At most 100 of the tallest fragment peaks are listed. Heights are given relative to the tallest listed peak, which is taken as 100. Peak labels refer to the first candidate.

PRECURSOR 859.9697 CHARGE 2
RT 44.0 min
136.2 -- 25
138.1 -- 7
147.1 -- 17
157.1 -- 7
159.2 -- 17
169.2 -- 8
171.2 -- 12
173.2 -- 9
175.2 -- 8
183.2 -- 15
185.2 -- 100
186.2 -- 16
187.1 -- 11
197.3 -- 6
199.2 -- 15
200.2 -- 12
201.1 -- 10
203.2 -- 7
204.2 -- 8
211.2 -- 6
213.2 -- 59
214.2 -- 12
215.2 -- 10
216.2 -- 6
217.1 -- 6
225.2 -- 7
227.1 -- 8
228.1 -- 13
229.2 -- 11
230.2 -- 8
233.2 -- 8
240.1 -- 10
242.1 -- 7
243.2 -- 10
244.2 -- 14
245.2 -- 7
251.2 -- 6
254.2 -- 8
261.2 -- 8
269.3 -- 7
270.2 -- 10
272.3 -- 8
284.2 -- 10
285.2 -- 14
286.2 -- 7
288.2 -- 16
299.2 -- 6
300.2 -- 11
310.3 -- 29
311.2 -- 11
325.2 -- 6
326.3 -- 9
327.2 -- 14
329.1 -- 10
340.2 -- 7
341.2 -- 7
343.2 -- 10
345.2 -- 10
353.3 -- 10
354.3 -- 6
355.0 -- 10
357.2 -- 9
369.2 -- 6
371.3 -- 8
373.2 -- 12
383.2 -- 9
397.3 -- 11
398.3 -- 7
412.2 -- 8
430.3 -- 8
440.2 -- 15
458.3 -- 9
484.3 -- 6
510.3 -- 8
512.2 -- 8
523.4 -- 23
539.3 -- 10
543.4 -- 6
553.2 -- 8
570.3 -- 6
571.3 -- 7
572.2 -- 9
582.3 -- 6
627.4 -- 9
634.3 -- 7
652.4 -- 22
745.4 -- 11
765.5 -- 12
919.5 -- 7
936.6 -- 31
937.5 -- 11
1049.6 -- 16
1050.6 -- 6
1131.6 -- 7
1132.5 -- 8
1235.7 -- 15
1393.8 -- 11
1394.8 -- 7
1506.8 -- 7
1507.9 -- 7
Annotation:
147.1  y1
310.3  y2
765.5  y6
936.6  y8
1235.7  y11
1393.8  y13
1506.8  y14
213.2  b2
326.3  b3
383.2  b4
484.3  b5
634.3  y5-H2O
919.5  y8-NH3
185.2  a2
523.4  y4 or b6-H2O
652.4  y5 or b7-H2O
1049.6  y9 or b11-H2O
136.2  immonium Y
1394.8  y13 isotope
1507.9  y14 isotope
Likeliest peptide: VILGTGELGNLENVYK - near certain
Molecular formula: C77H127N19O25 | Mass error: -0.1 ppm | Share of listed intensity explained: 36% | Bonds covered: 8 of 15 | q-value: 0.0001 | Taxon: Apis mellifera | Precursor neutral mass: 1717.925 Da | Residues whose order the peaks leave open: V1-I2, G6-L8, G9-N10, L11-V14

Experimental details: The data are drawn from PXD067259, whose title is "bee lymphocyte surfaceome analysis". Organism: Apis mellifera. The digesting enzyme was trypsin. For these measurements the instrument was Orbitrap Exploris 240 and fragmentation was done by HCD. Fragment tolerance: 0.5 m/z.